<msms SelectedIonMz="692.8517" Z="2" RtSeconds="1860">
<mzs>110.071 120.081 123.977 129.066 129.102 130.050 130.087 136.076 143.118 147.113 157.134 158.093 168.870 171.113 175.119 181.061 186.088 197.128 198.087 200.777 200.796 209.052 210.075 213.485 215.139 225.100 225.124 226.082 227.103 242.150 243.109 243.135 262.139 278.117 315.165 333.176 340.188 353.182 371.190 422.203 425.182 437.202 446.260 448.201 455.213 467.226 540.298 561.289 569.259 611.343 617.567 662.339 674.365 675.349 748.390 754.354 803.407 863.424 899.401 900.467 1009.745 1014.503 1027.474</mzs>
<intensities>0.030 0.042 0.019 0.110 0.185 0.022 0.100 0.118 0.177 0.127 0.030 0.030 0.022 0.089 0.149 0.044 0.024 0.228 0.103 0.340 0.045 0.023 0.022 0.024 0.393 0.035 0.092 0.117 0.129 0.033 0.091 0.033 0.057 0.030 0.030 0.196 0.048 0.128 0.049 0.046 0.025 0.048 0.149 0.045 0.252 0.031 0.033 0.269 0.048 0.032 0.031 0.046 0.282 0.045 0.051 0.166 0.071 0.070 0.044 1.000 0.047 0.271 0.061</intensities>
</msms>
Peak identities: 147.11 (y1), 262.14 (y2), 333.18 (y3), 446.26 (y4), 561.29 (y5), 674.37 (y6), 803.41 (y7), 900.47 (y8), 1014.50 (y9), 243.14 (b2), 371.19 (b3), 129.10 (y1-18), 130.09 (y1-17), 315.17 (y3-18), 225.12 (b2-18), 353.18 (b3-18), 467.23 (b4-18), 215.14 (a2), 227.10 (int. PE), 242.15 (int. IQ), 243.11 (int. QN), 340.19 (int. PEL), 455.21 (int. PELD)
Rank 1: EIQNPELDLADK 99%
Theoretical neutral mass: 1383.6882 Da | Precursor error: +0.5 ppm | Explained intensity: 60% | Backbone bonds with an ion: 10 of 11 | Protein: Ras suppressor protein 1 isoform X1 (LOC412148, A0A7M7GLL7)

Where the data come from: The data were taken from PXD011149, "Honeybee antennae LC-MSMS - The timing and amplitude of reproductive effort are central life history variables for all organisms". Biological source: Apis mellifera. Digest: trypsin. MS instrument: Q Exactive.